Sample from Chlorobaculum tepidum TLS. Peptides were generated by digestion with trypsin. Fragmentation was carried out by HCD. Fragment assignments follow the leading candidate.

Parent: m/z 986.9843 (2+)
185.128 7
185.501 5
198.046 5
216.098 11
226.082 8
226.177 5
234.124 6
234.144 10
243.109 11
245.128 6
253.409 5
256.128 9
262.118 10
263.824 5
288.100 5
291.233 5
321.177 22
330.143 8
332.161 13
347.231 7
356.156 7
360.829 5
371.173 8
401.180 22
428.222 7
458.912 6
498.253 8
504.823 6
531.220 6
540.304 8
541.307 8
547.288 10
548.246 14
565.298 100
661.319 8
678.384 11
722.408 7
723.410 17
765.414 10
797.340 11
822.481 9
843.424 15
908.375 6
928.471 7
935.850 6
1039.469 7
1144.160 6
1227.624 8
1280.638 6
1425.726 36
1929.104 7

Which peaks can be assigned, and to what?
int. SQ	216.098
int. NF-CO	234.124
y2	234.144
int. QN	243.109
int. FP	245.128
int. PTG	256.128
int. NF	262.118
y3	321.177
int. SQN	330.143
int. PFS	332.161
b4	401.180
int. PTGIE	498.253
b5-NH3	531.220
y5-H2O	547.288
b5	548.246
y5	565.298
int. PTGIEY	661.319
y6	678.384
y7	765.414
y8	928.471
y11	1227.624
y13	1425.726

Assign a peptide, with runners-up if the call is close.
ASQNFPTGIEYSIPFSSK
How sure: 99%